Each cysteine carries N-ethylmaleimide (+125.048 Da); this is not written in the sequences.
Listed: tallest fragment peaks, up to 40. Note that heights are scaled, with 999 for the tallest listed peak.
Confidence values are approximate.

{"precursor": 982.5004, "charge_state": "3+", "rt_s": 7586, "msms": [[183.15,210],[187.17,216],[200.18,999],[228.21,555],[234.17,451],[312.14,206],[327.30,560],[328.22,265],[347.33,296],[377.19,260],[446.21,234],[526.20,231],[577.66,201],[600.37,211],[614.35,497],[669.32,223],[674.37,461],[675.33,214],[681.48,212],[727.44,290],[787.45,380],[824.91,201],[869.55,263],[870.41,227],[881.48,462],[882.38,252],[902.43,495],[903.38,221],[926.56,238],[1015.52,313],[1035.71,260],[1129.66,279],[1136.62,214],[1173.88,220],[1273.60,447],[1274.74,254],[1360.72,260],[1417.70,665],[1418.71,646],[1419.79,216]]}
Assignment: NLVSEAIAAGIFNDLGSGSNIDLCVISK
Probability: 99%
Alternative assignments: none in contention
Calculated monoisotopic mass: 2944.4852 Da; Error: -2.0 ppm; Share of listed intensity explained: 71%; Bond coverage: 17 of 27; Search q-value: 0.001; Protein match: Proteasome subunit beta type-7 (PSMB7, Q99436); Taxon: Homo sapiens; Precursor neutral mass: 2944.479 Da; Stretches of unproven order: N1-L2, S4-A6, I11-L15, G18-S19, S27-K28
Matched peaks: 200.18: a2, 228.21: b2, 234.17: y2, 327.30: b3, 347.33: y3, 446.21: y4, 526.20: b5-NH3, 614.35: b6, 674.37: y5, 675.33: y5 isotope, 727.44: b7, 787.45: y6, 869.55: b9, 902.43: y7, 903.38: y7 isotope, 926.56: b10, 1015.52: y8, 1129.66: y9, 1136.62: b23++, 1273.60: y11, 1274.74: y11 isotope, 1360.72: y12, 1417.70: y13, 1418.71: y13 isotope

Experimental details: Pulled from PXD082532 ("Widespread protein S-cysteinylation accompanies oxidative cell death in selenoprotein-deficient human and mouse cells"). Species listed for the study: Homo sapiens and Mus musculus. Experimental condition: extract: in-gel tryptic digest. Protease for the digest: trypsin. Recorded with HCD fragmentation (instrument: Orbitrap Fusion Lumos). Fragment m/z values are accurate only to about 0.5.